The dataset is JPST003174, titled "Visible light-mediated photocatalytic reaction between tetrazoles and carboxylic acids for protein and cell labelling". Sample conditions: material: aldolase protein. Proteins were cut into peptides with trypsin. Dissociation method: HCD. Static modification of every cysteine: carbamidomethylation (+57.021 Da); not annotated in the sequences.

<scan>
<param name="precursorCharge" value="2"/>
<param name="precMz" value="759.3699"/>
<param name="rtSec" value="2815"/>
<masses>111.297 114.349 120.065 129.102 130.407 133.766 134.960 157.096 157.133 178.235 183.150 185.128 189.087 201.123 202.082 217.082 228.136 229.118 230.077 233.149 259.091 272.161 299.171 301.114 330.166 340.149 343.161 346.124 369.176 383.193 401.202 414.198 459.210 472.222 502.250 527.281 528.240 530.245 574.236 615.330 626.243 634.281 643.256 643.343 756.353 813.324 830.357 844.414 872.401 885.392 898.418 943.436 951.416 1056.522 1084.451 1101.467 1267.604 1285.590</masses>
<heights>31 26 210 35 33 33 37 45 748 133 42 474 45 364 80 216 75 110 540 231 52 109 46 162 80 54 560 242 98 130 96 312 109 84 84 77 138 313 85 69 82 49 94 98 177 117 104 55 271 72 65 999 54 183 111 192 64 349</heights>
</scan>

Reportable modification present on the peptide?
No modifications to list.

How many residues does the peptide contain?
Peptide length = 14 residues.

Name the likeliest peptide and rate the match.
{"AISEELDNALNDIT": "confident"}

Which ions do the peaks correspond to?
m/z 120.065: y1
m/z 157.133: a2
m/z 185.128: b2
m/z 189.087: int. SE-CO
m/z 201.123: int. IS
m/z 202.082: int. DN-CO
m/z 217.082: int. SE
m/z 228.136: int. LN
m/z 229.118: int. LD
m/z 230.077: int. DN
m/z 233.149: y2
m/z 259.091: int. EE
m/z 272.161: b3
m/z 299.171: int. NAL
m/z 301.114: int. DNA
m/z 330.166: y3-H2O
m/z 343.161: int. LDN
m/z 346.124: int. SEE
m/z 383.193: b4-H2O
m/z 401.202: b4
m/z 414.198: int. LDNA
m/z 459.210: int. ISEE
m/z 502.250: a5
m/z 530.245: b5
m/z 872.401: b8
m/z 943.436: b9
m/z 1056.522: b10
m/z 1285.590: b12

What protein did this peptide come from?
Tropomyosin beta chain (TPM2, Q5KR48, Bos taurus), residues 269 to 282.

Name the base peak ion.
The peak at m/z 943.436 is assigned to b9, which represents the first 9 residues (AISEELDNA), charge 1+.

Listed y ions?
y1 and y2.